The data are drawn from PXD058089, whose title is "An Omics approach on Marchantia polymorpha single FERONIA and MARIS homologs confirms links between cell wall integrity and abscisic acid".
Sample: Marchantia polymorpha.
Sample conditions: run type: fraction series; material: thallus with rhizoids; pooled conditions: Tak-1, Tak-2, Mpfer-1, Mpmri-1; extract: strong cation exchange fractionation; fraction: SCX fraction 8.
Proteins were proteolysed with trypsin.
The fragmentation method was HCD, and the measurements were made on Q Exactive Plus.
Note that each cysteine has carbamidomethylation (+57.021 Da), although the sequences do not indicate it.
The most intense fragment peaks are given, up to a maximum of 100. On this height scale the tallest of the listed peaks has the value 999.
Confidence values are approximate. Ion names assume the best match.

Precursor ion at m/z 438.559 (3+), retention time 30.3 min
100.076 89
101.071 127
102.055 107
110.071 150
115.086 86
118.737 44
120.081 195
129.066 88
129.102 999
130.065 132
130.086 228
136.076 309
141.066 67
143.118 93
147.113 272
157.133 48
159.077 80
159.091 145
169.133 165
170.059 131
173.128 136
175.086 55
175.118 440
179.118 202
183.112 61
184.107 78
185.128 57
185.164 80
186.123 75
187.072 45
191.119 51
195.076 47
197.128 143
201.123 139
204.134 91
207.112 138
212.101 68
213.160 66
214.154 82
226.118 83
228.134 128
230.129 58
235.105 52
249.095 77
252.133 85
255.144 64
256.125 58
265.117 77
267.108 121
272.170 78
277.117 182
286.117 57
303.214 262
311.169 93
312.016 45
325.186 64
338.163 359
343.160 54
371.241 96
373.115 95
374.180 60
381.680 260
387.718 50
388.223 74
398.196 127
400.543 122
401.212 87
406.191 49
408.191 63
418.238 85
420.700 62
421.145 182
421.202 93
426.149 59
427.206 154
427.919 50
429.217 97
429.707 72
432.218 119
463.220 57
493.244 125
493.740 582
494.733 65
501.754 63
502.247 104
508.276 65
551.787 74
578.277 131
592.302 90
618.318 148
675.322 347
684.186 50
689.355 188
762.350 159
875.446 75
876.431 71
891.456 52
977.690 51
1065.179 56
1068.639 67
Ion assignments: 101.07 [Q immonium], 175.12 [y1], 184.11 [a2], 195.08 [b2-NH3], 212.10 [b2], 303.21 [y2], 311.17 [b3], 325.19 [int PVQ], 338.16 [y5++], 373.12 [int PCD], 381.68 [y6++], 400.54 [y10+++], 401.21 [y3-NH3], 418.24 [y3], 429.22 [y7-H2O++], 429.71 [y7-NH3++], 493.24 [y8-H2O++], 493.74 [y8-NH3++], 502.25 [y8++], 551.79 [y9++], 578.28 [y4], 675.32 [y5], 762.35 [y6], 875.45 [y7]
Candidate sequences: {"NPVQLSPCDKR": "99%"}
Modifications: only the fixed ones
Theoretical neutral mass: 1312.6558 Da
Intensity explained: 32%
From protein: Expp1 protein (AXG93_4620s1530, A0A176VWZ5)
Protein's organism: Marchantia polymorpha
Measured neutral mass: 1312.655 Da